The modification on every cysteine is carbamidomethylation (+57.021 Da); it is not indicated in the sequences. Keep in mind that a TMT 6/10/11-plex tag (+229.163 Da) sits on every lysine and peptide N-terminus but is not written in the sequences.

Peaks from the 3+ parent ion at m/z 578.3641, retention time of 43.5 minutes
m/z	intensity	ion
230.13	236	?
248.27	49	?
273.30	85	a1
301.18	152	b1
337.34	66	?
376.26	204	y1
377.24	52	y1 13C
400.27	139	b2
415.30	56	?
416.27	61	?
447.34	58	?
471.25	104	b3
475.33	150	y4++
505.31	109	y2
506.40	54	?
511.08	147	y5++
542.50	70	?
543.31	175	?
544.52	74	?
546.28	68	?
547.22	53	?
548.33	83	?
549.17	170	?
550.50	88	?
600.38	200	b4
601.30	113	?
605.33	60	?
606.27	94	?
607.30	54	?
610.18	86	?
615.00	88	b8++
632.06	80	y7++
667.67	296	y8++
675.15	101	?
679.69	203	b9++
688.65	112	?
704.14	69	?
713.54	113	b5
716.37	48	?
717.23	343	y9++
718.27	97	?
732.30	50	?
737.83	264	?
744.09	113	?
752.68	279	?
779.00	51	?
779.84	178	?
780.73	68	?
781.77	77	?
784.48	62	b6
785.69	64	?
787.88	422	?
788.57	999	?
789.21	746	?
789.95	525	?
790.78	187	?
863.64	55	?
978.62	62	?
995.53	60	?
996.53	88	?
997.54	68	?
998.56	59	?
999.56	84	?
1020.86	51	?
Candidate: AVAEIASKEK
Confidence: secure
Modified residues: only the fixed ones
Molecular formula: C69[13C]12H140N15[15N]3O22
Calculated mass: 1732.0703 Da
Bond coverage: 8 of 9
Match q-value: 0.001

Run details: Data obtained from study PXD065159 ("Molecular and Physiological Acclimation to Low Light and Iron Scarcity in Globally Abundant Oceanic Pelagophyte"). Sample organism: Pelagomonas calceolata. Digestion was done with trypsin. Tandem mass spectra were obtained on LTQ Orbitrap Velos by means of CID fragmentation. Fragment masses are of low resolution, good to about 0.5 m/z.